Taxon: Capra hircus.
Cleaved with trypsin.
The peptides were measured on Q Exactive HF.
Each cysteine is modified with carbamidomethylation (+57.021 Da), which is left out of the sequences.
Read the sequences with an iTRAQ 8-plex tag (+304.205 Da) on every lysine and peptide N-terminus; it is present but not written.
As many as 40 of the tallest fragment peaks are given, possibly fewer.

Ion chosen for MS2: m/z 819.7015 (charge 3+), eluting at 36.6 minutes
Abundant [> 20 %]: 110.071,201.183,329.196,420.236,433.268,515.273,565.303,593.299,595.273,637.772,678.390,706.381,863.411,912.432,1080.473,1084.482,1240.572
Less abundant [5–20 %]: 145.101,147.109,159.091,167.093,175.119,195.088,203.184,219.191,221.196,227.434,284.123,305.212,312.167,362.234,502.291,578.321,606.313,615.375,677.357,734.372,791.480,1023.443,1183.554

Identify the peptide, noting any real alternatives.
DWAGECGHGVGDGGPGEWPGR, 99%

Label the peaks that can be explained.
H immonium 110.071, a4+ 706.381, y9+ 912.432, b1+ 420.236, y11+ 1084.482, y4+ 515.273, y13+ 1240.572, y3+ 329.196, b9++ 637.772, b7+ 1080.473, b5+ 863.411, int. GH-CO 167.093, b3+ 677.357, y1+ 175.119, W immonium 159.091, b2+ 606.313, y3-NH3+ 312.167, b4+ 734.372, int. PGE 284.123, y12+ 1183.554, int. GH 195.088, intact tag 305.212, b6+ 1023.443, a2+ 578.321

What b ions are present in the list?
b1, b2, b3, b4, b5, b6, b7 and b9.

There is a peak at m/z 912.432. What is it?
The peak at m/z 912.432 belongs to y9+, i.e. the last 9 residues (GGPGEWPGR), charge 1+.

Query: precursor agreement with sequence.
Expected m/z 819.7030; deviation -1.8 ppm.